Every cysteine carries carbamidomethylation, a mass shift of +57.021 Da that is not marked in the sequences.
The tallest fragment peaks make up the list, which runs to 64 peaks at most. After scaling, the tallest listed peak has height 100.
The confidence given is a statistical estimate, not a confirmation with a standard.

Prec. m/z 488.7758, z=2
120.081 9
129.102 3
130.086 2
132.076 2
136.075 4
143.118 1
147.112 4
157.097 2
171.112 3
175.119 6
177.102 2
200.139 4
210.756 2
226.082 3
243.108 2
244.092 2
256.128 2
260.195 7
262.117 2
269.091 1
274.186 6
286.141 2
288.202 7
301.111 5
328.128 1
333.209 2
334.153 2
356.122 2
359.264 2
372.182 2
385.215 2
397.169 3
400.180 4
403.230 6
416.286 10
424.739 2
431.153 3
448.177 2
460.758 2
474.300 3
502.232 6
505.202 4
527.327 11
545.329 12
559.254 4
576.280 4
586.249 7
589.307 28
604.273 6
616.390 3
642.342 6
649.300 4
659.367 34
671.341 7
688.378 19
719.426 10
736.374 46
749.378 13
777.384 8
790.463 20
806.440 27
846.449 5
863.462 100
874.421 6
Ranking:
#1 LGFNEGVLK	secure
PTMs: none
Calculated mass: 975.5389 Da
Mass error: -1.9 ppm
Matched intensity: 46%
Observed mass: 975.537 Da
Annotation:
immonium F: 120.081
y1-H2O: 129.102
y1-NH3: 130.086
a2: 143.118
y1: 147.112
int GV: 157.097
b2: 171.112
int NE-H2O: 226.082
int NE: 244.092
y2: 260.195
int FN: 262.117
int EGV: 286.141
int NEG: 301.111
y3: 359.264
int NEGV: 400.180
y4: 416.286
y5: 545.329
y6-NH3: 642.342
y6: 659.367
y7: 806.440
y8: 863.462

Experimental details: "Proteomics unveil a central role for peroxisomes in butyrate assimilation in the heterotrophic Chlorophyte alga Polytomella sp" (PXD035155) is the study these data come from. Derived from Polytomella sp. SAG 198.80. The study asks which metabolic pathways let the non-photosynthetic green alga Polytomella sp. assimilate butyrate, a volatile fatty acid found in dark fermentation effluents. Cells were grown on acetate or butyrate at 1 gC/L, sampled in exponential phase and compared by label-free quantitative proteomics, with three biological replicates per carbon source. Sample conditions: strain: SAG 198.80; material: cells; medium: HBP medium with butyrate (1 gC/L); time: exponential growth phase. Digestion of the proteins employed trypsin. Which instrument? Q Exactive HF.